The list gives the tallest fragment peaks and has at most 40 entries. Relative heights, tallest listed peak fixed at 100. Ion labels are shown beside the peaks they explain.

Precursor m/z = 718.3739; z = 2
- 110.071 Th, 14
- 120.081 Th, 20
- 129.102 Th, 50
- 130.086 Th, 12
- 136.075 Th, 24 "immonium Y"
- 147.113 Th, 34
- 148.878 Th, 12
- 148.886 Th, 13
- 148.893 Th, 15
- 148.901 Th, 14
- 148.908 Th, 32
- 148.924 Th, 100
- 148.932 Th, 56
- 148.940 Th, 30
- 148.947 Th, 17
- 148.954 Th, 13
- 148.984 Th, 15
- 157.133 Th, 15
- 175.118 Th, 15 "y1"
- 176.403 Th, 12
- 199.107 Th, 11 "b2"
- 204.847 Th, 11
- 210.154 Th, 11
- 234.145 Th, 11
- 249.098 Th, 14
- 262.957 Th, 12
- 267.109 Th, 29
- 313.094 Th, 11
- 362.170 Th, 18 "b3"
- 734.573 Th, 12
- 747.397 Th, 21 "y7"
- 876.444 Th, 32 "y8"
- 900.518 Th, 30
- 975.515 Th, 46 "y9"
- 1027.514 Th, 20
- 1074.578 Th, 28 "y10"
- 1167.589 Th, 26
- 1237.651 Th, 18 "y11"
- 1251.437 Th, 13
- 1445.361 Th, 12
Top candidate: TPYVVETSIGVDR
Reliability: confident, 99%
Monoisotopic mass: 1434.7355 Da
Share of listed intensity explained: 24%
Bond coverage: 6 of 12
Protein match: Glycine--tRNA ligase (glyQS, A0A2G8IB27)
Location: 366-378
Taxon: Prevotella intermedia
Observed mass: 1434.733 Da
Specificity: one end was not made by the enzyme
Order taken from the database: T1-P2, T7-D12

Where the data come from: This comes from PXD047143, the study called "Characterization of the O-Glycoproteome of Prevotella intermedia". Biological source: Prevotella intermedia ATCC 25611 = DSM 20706. Conditions of this sample: strain: ATCC 25611. Proteolysis: trypsin. What were the spectra measured on? Orbitrap Fusion Lumos.